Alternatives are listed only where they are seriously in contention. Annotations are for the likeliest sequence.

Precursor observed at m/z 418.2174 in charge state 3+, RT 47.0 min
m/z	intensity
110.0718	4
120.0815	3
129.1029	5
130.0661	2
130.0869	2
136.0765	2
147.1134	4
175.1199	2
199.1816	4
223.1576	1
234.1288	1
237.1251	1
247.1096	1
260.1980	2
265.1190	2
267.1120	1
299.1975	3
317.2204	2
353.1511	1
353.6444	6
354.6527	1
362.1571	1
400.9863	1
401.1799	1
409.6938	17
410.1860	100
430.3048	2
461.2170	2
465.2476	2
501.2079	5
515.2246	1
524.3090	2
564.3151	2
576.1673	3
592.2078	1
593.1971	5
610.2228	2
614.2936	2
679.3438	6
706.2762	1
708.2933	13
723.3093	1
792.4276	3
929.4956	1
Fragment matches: 175.1199 = y1 | 564.3151 = y4 | 679.3438 = y5 | 792.4276 = y6 | 929.4956 = y7 | 465.2476 = y7++ | 461.2170 = b4 | 409.6938 = b7++ | 110.0718 = imm. H | 120.0815 = imm. F
Leading candidate: PPEHIDEIFR - secure, 99%
Formula: C57H85N15O17
Share of listed intensity explained: 19%
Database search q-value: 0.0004
Protein match: Large ribosomal subunit protein mL38 (MRPL35, Q06678)
Location: 66-75
Termini: one end was not made by the enzyme
Residues the ladder does not order: P1-E3, I8-F9

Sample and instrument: The biological material was derived from Saccharomyces cerevisiae. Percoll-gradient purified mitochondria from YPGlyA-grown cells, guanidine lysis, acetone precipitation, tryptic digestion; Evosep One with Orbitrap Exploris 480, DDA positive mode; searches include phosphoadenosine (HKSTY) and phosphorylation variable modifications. Cleaved with trypsin. Ions fragmented via HCD.